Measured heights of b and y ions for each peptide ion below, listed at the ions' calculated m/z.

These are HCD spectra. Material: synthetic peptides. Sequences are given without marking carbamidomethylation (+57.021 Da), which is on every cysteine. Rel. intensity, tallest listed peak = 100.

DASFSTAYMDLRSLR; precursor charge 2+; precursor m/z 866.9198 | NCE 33
175.119 26 y1+
187.071 11 b2+
274.103 18 b3+
288.203 3 y2+
375.235 9 y3+
421.172 4 b4+
445.747 2 y7++
508.204 1 b5+
527.279 5 y8++
531.336 2 y4+
562.798 5 y9++
613.322 6 y10++
644.420 44 y5+
656.838 8 y11++
680.289 3 b7+
730.372 8 y12++
759.447 4 y6+
773.888 12 y13++
809.406 100 y14++
890.488 4 y7+
974.392 1 b9+
1053.551 5 y8+
1089.419 2 b10+
1124.588 4 y9+
1225.636 4 y10+
1312.668 7 y11+
1358.604 2 b12+
1445.637 2 b13+
1558.721 6 b14+

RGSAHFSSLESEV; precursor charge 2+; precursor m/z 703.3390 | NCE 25
118.086 2 y1+
247.129 3 y2+
334.161 11 y3+
372.199 8 b4+
415.699 13 b8++
472.241 12 b9++
509.258 24 b5+
536.762 94 b10++
580.278 48 b11++
644.799 100 b12++
656.326 22 b6+
663.320 2 y6+
743.358 12 b7+
750.352 3 y7+
830.390 9 b8+
897.420 7 y8+
943.474 23 b9+
1072.517 30 b10+
1105.516 2 y10+
1159.549 11 b11+

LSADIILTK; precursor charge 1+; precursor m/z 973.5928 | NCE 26
147.113 2 y1+
248.160 7 y2+
361.245 52 y3+
387.187 36 b4+
474.329 46 y4+
500.271 90 b5+
587.413 37 y5+
613.356 100 b6+
702.440 8 y6+
726.440 34 b7+
773.477 8 y7+
827.487 17 b8+
860.509 6 y8+

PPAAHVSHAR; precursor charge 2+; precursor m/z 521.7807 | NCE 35
175.119 25 y1+
195.113 8 b2+
246.156 3 y2+
266.150 6 b3+
285.161 3 y5++
337.187 10 b4+
353.691 14 y6++
383.215 6 y3+
389.209 14 y7++
399.206 8 b8++
424.728 15 y8++
470.247 25 y4+
473.254 100 y9++
474.246 6 b5+
569.315 25 y5+
573.314 3 b6+
660.346 3 b7+
706.374 17 y6+
777.411 15 y7+
848.449 18 y8+
945.501 25 y9+

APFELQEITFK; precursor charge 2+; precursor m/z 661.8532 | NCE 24
147.113 12 y1+
169.097 26 b2+
294.181 9 y2+
316.166 12 b3+
395.229 20 y3+
445.208 17 b4+
504.274 2 y8++
508.313 10 y4+
558.292 19 b5+
577.808 22 y9++
626.335 100 y10++
637.356 14 y5+
686.351 10 b6+
765.414 28 y6+
815.393 8 b7+
878.498 29 y7+
928.477 11 b8+
1007.541 18 y8+
1154.609 27 y9+

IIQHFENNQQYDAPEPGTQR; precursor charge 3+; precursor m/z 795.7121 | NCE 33
175.119 13 y1+
279.653 12 y5++
303.178 3 y2+
392.701 8 y7++
461.247 7 y4+
558.299 85 y5+
562.778 9 b9++
626.807 5 b10++
687.342 11 y6+
784.395 100 y7+
855.432 34 y8+
882.447 13 b7+
970.459 31 y9+
996.490 11 b8+
1124.548 12 b9+
1133.522 20 y10+
1252.607 5 b10+

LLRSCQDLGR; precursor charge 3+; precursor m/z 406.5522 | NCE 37
175.119 43 y1+
192.142 1 b3++
227.175 4 b2+
232.140 36 y2+
315.673 1 b5++
345.224 100 y3+
383.277 8 b3+
460.251 35 y4+
470.309 5 b4+
496.241 20 y8++
552.783 40 y9++
588.310 8 y5+
630.339 7 b5+
748.341 5 y6+
758.398 1 b6+
835.373 15 y7+
873.425 6 b7+

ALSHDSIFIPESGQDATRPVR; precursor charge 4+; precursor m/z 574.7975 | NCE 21
175.119 1 y1+
185.128 1 b2+
350.217 1 y6++
362.685 1 b7++
436.219 8 b8++
438.225 86 y12+++
475.920 5 y13+++
492.761 6 b9++
500.270 2 y9++
524.246 1 b5+
541.287 1 b10++
543.786 6 y10++
608.307 5 y11++
611.278 1 b6+
656.834 100 y12++
699.426 1 y6+
713.376 2 y13++
724.362 5 b7+
786.910 1 y14++
843.452 1 y15++
871.431 24 b8+
984.515 13 b9+

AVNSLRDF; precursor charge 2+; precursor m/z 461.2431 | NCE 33
166.086 3 y1+
171.113 22 b2+
281.113 2 y2+
285.156 2 b3+
437.214 16 y3+
550.298 14 y4+
637.330 32 y5+
751.373 100 y6+
850.442 2 y7+

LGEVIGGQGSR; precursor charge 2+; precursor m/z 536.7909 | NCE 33
171.113 28 b2+
175.119 28 y1+
262.151 3 y2+
300.155 50 b3+
319.172 3 y3+
337.683 5 y7++
399.224 22 b4+
447.231 5 y4+
504.252 22 y5+
561.274 100 y6+
674.358 88 y7+
773.426 25 y8+
902.469 5 y9+
959.490 16 y10+

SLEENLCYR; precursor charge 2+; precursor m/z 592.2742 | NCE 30
175.119 10 y1+
201.123 46 b2+
330.166 10 b3+
338.182 17 y2+
363.174 2 y5++
459.209 3 b4+
492.216 1 y7++
498.213 43 y3+
548.758 1 y8++
573.251 1 b5+
611.297 21 y4+
686.336 1 b6+
725.340 42 y5+
854.383 59 y6+
983.425 100 y7+